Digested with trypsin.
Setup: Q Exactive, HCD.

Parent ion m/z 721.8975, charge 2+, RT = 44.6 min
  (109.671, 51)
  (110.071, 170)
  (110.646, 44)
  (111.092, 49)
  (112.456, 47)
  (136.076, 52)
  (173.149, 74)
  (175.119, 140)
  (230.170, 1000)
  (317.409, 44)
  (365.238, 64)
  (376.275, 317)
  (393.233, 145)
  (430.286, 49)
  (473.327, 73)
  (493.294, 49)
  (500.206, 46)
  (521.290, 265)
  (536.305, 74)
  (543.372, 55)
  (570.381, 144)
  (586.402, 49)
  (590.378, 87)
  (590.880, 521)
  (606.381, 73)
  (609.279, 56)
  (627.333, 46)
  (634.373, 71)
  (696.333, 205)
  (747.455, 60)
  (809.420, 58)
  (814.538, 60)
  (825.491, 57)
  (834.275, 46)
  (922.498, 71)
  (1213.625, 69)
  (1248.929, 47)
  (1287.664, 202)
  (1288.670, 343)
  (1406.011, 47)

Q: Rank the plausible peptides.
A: [TMT6plex]-YQLLC[Carbamidomethyl]C[Carbamidomethyl]K[TMT6plex] (confident, 99%)

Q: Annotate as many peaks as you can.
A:
376.28 → y1
536.31 → y2
696.33 → y3
809.42 → y4
922.50 → y5
393.23 → b1
521.29 → b2
634.37 → b3
747.46 → b4
365.24 → a1
493.29 → a2
606.38 → a3
136.08 → Imm-Y
230.17 → whole tag

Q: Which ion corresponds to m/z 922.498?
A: m/z 922.498 is assigned as y5, that is, the last 5 residues (LLCCK), charge 1+.

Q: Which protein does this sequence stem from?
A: Tubulin-specific chaperone E (Tbce, Q5FVQ9), residues 415 to 421; it is shared, with other genes numbering 1.

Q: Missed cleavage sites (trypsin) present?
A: Count: 0.

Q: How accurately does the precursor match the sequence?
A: A theoretical m/z of 721.8986 puts the error at -1.6 ppm.